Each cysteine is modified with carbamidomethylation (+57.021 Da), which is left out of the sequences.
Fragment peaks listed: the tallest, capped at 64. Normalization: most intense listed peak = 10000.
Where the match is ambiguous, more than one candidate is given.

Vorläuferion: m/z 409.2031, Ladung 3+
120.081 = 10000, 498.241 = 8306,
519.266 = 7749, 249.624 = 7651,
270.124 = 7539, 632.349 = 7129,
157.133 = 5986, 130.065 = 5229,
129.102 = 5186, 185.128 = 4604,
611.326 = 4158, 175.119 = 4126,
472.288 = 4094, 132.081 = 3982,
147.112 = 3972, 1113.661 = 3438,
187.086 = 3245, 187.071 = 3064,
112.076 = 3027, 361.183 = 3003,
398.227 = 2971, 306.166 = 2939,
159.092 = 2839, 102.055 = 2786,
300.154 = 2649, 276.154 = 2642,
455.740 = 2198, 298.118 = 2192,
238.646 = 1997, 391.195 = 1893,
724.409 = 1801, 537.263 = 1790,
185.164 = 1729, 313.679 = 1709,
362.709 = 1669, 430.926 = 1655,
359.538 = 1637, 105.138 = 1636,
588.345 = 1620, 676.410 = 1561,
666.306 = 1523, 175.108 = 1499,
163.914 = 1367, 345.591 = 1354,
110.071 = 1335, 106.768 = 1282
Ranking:
- EWDALLHADR 99%
Mods: none; Calculated monoisotopic mass: 1224.5887 Da; Precursor mass error: -1.0 ppm; Cleavages seen: 7 of 9; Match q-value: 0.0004; Precursor neutral mass: 1224.587 Da
Fragment annotation: 102.055: a1, 110.071: H immonium, 159.092: W immonium, 175.119: y1, 249.624: y4 2+, 298.118: b2-H2O, 300.154: int(DAL), 306.166: y5 2+, 361.183: y3, 362.709: y6 2+, 398.227: y7 2+, 455.740: y8 2+, 498.241: y4, 611.326: y5, 724.409: y6

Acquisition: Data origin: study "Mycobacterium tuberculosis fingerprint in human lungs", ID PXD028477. The study covers Homo sapiens and Mycobacterium tuberculosis H37Rv. Conditions of this sample: material: exhaled breath condensate; extract: total protein, trypsin digest. The proteins were cleaved with trypsin. Note that the instrument was Q Exactive HF-X.